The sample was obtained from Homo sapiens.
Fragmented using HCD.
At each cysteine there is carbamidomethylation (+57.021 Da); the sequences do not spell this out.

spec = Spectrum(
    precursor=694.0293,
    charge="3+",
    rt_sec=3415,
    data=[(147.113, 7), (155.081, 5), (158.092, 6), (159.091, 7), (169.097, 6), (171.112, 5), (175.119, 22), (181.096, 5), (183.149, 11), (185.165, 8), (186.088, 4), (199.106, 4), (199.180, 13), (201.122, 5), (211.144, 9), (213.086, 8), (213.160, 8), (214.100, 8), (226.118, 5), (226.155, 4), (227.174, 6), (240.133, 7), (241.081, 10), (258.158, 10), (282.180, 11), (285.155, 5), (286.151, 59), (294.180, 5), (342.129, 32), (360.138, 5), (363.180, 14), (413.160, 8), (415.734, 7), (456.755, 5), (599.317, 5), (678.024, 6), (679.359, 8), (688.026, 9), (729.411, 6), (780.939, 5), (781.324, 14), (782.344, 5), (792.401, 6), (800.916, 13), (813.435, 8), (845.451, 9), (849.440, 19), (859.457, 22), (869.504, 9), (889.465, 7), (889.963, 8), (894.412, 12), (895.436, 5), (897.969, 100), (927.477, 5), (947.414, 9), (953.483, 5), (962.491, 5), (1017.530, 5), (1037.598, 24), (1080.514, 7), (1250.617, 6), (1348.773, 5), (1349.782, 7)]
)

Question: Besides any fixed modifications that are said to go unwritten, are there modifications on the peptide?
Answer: Yes. Modification(s): acetylation on the N-terminus.

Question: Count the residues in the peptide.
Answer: 19 residues long.

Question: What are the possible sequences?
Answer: {"(ac)-SRPPPPRVASVLGTMEMGR": "99%"}

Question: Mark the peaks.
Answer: y1 175.119, y3 363.180, y7 781.324, y8 894.412, y10 1080.514, y12 1250.617, y15^2+ 800.916, y16^2+ 849.440, y17^2+ 897.969, b2 286.151, b7^2+ 415.734, b14^2+ 729.411, b16^2+ 859.457, b18^2+ 953.483, y1-NH3 158.092, y15-NH3^2+ 792.401, y17-NH3^2+ 889.465, b7-NH3 813.435, b8-NH3^2+ 456.755, a2 258.158, precursor-H2O^3+ 688.026, internal VA 171.112, internal VL-CO 185.165, internal VL 213.160, y17-NH3^2+ M+1 889.963

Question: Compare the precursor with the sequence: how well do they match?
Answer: Using the theoretical m/z of 694.0312, one obtains an error of -2.7 ppm.

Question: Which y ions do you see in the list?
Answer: y1, y3, y7, y8, y10, y12, y15, y16 and y17.